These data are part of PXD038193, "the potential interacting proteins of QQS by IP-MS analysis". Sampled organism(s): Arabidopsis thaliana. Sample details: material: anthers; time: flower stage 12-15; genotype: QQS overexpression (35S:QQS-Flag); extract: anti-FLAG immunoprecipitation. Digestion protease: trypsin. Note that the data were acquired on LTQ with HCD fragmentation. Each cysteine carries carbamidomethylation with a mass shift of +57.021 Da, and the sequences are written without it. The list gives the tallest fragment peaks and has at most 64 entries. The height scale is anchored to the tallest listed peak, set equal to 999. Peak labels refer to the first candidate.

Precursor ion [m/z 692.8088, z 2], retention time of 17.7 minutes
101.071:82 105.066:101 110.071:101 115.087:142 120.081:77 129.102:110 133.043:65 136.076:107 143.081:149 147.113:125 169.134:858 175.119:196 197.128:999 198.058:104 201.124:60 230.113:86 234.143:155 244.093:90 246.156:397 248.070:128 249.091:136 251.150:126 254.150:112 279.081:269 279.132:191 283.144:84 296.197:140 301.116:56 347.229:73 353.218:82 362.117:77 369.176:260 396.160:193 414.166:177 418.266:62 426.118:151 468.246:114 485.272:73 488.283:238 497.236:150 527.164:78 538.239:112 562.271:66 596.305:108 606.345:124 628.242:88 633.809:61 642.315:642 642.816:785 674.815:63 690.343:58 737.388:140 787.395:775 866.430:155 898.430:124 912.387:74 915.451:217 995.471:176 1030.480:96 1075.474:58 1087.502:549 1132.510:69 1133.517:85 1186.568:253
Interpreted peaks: y9+ (995.471), y2+ (234.143), y8+ (866.430), b2+ (143.081), a2+ (115.087), y7+ (737.388), y1+ (147.113), y6+ (606.345), y1-H2O+ (129.102), b3+ (230.113), y3+ (347.229), immonium C(cam) (133.043), y4+ (418.266)
Top hit: AASCEEMSTALSK
Confidence: 0.90
Not ruled out: none close
Mods: only the fixed ones
Monoisotopic mass: 1383.6010 Da
Mass error: +1.5 ppm
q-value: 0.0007
Peptide ends: one end was not made by the enzyme
Order taken from the database: S8-T9